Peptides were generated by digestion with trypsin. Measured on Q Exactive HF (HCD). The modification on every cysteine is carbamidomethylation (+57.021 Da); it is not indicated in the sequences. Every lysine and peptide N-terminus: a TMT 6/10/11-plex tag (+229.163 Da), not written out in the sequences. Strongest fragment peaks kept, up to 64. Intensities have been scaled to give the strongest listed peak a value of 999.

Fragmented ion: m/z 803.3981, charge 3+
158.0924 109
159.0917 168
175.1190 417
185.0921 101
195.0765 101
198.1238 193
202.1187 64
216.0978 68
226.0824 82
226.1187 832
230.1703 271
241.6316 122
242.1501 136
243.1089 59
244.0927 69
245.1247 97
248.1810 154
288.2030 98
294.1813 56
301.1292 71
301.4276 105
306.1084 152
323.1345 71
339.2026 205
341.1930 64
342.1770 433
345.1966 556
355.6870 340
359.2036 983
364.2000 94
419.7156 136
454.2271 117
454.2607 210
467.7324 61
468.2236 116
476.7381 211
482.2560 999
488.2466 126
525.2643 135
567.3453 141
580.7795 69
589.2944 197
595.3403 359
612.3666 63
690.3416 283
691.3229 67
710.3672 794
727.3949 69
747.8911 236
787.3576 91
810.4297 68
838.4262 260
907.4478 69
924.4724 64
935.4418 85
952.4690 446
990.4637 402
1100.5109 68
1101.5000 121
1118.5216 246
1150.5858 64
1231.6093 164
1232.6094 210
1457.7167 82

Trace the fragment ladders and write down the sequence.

Precursor: m/z 803.3981; charge: 3+; neutral mass: 2407.172 Da.

The y series goes from the C-terminus, and its starting value is water plus a proton (19.018):
y1 175.1190: +156.1012 = R
y3 359.2036: +184.0846 = a gap that may be P + S (this step gives no order)
y4 488.2466: +129.0430 = E
y5 589.2944: +101.0478 = T
y6 690.3416: +101.0472 = T
y8 990.4637: +300.1221 = a gap that may be H + Y, or N + W (this step gives no order)
y9 1118.5216: +128.0579 = Q
y10 1231.6093: +113.0877 = L/I
Remainder from the last y ion to MH+: 1176.57 = an open gap

With a proton (1.007) as the starting point, the b ladder from the N-terminus reads:
b1 345.1966: +344.1893 = possibly D, after taking off the terminal +229.16
b2 482.2560: +137.0594 = H
b3 595.3403: +113.0843 = L/I
b4 710.3672: +115.0269 = D
b5 838.4262: +128.0590 = Q
b6 952.4690: +114.0428 = N

From b 952.4690, y 1231.6093 and the neutral mass: 225.11 = a gap that may be P + Q (this step gives no order)

Result: [344.1893]HLDQN[225.11]LQ[300.1221]TTE[184.0846]R, incomplete where a mass is shown. L stands for leucine or isoleucine, which have the same mass.

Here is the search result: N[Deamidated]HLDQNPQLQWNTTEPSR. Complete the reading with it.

344.1893: [TMT6plex]-N[Deamidated], 344.190 by calculation
225.11: PQ, 225.111 by calculation
300.1221: WN, 300.122 by calculation
184.0846: PS, 184.085 by calculation
Calculated mass 2407.172 Da; observed 2407.172 Da.

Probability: 99%
Annotated peaks: 158.0924 (y1-NH3); 159.0917 (imm. W); 175.1190 (y1); 185.0921 (PS internal); 198.1238 (PQ-CO internal); 216.0978 (NT internal); 226.1187 (PQ internal); 230.1703 (intact tag); 241.6316 (b2^2+); 242.1501 (QL internal); 243.1089 (QN internal); 244.0927 (DQ internal); 245.1247 (y2-NH3); 301.1292 (WN internal); 339.2026 (PQL internal); 341.1930 (y3-H2O); 342.1770 (y3-NH3); 345.1966 (b1); 355.6870 (b4^2+); 359.2036 (y3); 419.7156 (b5^2+); 454.2607 (a2); 467.7324 (b6-H2O^2+); 468.2236 (b6-NH3^2+); 476.7381 (b6^2+); 482.2560 (b2); 488.2466 (y4); 525.2643 (b7^2+); 567.3453 (a3); 580.7795 (b8-NH3^2+); 589.2944 (y5); 595.3403 (b3); 690.3416 (y6); 710.3672 (b4); 787.3576 (y7-NH3); 810.4297 (a5); 838.4262 (b5); 924.4724 (a6); 935.4418 (b6-NH3); 952.4690 (b6); 990.4637 (y8); 1100.5109 (y9-H2O); 1101.5000 (y9-NH3); 1118.5216 (y9); 1231.6093 (y10); 1232.6094 (y10 isotope)